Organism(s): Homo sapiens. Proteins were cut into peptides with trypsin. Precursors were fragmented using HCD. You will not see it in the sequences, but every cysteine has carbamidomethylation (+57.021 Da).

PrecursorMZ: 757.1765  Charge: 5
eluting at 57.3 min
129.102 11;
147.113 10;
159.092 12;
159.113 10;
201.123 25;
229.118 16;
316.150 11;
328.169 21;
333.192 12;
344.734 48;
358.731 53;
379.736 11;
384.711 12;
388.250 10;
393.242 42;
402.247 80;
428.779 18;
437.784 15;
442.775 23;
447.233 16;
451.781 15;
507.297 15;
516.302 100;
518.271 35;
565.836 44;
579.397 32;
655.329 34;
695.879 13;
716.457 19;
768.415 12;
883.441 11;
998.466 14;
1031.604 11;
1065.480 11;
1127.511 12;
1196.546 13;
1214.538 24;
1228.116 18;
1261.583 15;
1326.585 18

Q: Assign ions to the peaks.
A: 147.113: y1, 333.192: y2, 447.233: y3, 518.271: y4, 655.329: y5, 328.169: y5^2+, 768.415: y6, 384.711: y6^2+, 883.441: y7, 998.466: y8, 1127.511: y9, 1214.538: y10, 1196.546: y20^2+, 1326.585: y22^2+, 579.397: b5, 716.457: b6, 358.731: b6^2+, 402.247: b7^2+, 451.781: b8^2+, 1031.604: b9, 516.302: b9^2+, 565.836: b10^2+, 695.879: b12^2+, 1228.116: b21^2+, 129.102: y1-18, 393.242: b7-18^2+, 442.775: b8-18^2+, 507.297: b9-18^2+, 201.123: int IS, 229.118: int VE, 316.150: int SVE, 159.092: W immonium

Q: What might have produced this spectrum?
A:
#1 LVRPLHSVEVMETETARFETEISEDDIHANWK (0.99)

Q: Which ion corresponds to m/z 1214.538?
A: The signal at m/z 1214.538 is annotated y10: the last 10 residues (SEDDIHANWK), charge 1+.

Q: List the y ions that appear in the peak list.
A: y1, y2, y3, y4, y5, y6, y7, y8, y9, y10, y20 and y22.